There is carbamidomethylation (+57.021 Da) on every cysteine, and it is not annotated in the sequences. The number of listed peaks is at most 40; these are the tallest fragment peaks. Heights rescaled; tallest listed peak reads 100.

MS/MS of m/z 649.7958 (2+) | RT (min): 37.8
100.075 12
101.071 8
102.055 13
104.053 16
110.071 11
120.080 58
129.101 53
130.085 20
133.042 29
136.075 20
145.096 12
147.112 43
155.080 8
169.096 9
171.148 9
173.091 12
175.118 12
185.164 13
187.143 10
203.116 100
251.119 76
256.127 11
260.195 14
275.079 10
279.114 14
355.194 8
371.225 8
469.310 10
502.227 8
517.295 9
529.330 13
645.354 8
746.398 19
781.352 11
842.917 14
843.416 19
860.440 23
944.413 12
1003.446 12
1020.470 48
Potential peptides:
#1 FMCNTQQELK - high, 99%
Chemical formula: C54H87N15O18S2; Calculated mass: 1297.5795 Da; Precursor error: -1.9 ppm; Explained intensity: 62%; From protein: GDP-mannose pyrophosphorylase Aa (GMPPA, A0A671XDT0); Residues the ladder does not order: F1-M2, Q7-E8
Peak labels:
100.075 12 n/a
101.071 8 Q immonium
102.055 13 E immonium
104.053 16 M immonium
110.071 11 n/a
120.080 58 F immonium
129.101 53 y1-H2O
130.085 20 y1-NH3
133.042 29 C(cam) immonium
136.075 20 n/a
145.096 12 n/a
147.112 43 y1
155.080 8 n/a
169.096 9 n/a
171.148 9 n/a
173.091 12 n/a
175.118 12 n/a
185.164 13 n/a
187.143 10 n/a
203.116 100 n/a
251.119 76 a2
256.127 11 n/a
260.195 14 y2
275.079 10 int(CN)
279.114 14 b2
355.194 8 n/a
371.225 8 y3-H2O
469.310 10 n/a
502.227 8 y8-NH3^2+
517.295 9 y4
529.330 13 n/a
645.354 8 y5
746.398 19 y6
781.352 11 n/a
842.917 14 n/a
843.416 19 y7-NH3
860.440 23 y7
944.413 12 n/a
1003.446 12 y8-NH3
1020.470 48 y8

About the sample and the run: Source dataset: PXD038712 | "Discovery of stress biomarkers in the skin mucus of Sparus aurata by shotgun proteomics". Taxon: Sparus aurata. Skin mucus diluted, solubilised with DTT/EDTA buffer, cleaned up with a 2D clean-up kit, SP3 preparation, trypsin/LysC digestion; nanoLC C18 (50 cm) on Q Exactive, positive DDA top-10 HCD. Sample details: material: skin mucus; treatment: hypoxia. Proteolysis: trypsin. Note that the instrument was Q Exactive.